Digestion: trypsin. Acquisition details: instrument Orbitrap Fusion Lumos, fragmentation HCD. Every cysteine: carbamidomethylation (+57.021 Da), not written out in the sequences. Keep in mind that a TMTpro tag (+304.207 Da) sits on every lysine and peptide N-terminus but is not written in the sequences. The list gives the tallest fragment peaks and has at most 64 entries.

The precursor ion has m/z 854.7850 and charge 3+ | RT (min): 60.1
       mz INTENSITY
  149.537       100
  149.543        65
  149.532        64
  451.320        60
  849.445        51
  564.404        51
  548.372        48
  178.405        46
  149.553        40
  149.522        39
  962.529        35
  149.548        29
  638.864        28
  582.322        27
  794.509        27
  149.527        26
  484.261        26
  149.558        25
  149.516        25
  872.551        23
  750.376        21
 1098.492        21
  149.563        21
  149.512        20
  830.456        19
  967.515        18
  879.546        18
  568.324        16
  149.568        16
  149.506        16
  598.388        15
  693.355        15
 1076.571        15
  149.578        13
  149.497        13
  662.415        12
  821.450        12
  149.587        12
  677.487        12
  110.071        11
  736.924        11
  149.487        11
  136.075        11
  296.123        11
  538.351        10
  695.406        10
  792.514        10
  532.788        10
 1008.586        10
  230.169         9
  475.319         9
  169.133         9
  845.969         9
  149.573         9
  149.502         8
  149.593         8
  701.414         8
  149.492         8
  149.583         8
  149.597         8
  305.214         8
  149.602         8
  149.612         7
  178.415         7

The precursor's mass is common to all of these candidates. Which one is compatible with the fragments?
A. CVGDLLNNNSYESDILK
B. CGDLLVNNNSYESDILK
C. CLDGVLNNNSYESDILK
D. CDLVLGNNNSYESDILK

C, that is, CLDGVLNNNSYESDILK.

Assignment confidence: 99%
Annotation:
- 451.320: y1
- 849.445: b5
- 564.404: y2
- 962.529: b6
- 750.376: b4
- 879.546: y5
- 693.355: b3
- 1076.571: b7
- 821.450: a5
- 677.487: y3
- 136.075: imm Y
- 792.514: y4
- 1008.586: y6
- 305.214: tag ion